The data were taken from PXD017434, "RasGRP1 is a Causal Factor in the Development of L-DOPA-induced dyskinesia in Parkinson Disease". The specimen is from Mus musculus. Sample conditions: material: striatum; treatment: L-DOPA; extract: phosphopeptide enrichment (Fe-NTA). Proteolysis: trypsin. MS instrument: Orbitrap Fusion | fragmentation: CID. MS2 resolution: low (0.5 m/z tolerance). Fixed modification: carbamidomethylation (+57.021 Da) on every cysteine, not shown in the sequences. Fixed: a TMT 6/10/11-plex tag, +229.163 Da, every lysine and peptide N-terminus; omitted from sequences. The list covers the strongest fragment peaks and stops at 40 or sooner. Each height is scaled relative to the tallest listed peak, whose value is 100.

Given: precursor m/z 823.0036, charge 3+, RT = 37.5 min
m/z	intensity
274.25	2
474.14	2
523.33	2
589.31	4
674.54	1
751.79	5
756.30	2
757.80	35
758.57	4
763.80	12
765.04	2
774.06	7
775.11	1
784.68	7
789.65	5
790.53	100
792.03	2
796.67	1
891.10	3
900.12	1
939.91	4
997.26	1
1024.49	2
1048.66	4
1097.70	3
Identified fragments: 274.25 -> y2; 1097.70 -> b17++; 1048.66 -> b17-H3PO4++; 790.53 -> precursor-H3PO4+++
Shortlist:
#1 EDDAES(ph)GGRRS(ph)EAEEGEVR (confidence 0.90)
Theoretical neutral mass: 2465.9900 Da | Error: -0.4 ppm | Explained intensity: 51% | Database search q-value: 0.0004 | Protein match: Band 4.1-like protein 1 (Epb41l1, Q9Z2H5) | Organism: Mus musculus | Neutral mass: 2465.989 Da | Order not shown by the fragments: E1-E17, V18-R19